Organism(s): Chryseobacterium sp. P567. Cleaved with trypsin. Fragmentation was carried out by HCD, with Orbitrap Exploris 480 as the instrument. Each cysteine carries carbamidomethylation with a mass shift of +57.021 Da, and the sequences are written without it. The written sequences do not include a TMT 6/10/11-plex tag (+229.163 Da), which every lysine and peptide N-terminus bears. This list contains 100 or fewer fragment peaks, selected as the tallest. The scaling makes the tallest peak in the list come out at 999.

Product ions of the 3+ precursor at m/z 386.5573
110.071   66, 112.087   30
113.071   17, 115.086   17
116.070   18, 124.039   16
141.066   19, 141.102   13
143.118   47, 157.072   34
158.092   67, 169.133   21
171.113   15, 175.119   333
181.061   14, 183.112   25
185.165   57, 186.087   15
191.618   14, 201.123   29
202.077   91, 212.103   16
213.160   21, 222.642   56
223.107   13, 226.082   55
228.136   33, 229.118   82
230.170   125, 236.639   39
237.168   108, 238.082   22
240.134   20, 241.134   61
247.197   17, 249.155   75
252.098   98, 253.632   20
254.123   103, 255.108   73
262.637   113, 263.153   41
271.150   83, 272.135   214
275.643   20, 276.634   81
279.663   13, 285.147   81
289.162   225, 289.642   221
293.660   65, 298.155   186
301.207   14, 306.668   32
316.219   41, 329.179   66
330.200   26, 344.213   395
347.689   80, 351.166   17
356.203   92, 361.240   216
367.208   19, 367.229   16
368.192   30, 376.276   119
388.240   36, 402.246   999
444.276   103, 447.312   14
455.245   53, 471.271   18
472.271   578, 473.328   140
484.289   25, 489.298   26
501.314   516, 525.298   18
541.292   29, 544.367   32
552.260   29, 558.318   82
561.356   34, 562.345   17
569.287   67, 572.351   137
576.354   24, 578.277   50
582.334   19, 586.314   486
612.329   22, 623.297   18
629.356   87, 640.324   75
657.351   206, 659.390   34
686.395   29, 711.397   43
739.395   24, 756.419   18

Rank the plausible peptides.
* NQNAVINR	99%

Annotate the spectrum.
175.119 is y(1) +R; 289.162 is y(2) +N; 402.246 is y(3) +I; 501.314 is y(4) +V; 572.351 is y(5) +A; 686.395 is y(6) +N; 344.213 is b(1) +N; 472.271 is b(2) +Q; 586.314 is b(3) +N; 657.351 is b(4) +A; 756.419 is b(5) +V; 158.092 is y(1)-17; 271.150 is y(2)-18; 272.135 is y(2)-17; 484.289 is y(4)-17; 455.245 is b(2)-17; 569.287 is b(3)-17; 640.324 is b(4)-17; 739.395 is b(5)-17; 316.219 is a(1); 444.276 is a(2); 558.318 is a(3); 629.356 is a(4); 143.118 is internal AV-28; 171.113 is internal AV; 185.165 is internal VI-28; 186.087 is internal NA; 213.160 is internal VI; 112.087 is immonium R-17; 230.170 is whole tag

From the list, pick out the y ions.
y1, y2, y3, y4, y5 and y6.

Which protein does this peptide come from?
oxoglutarate dehydrogenase (succinyl-transferring) (EU348_07545, A0A411DKZ5, Chryseobacterium indologenes), residues 916 to 923; it is shared, with other genes numbering 5.

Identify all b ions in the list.
b1, b2, b3, b4 and b5.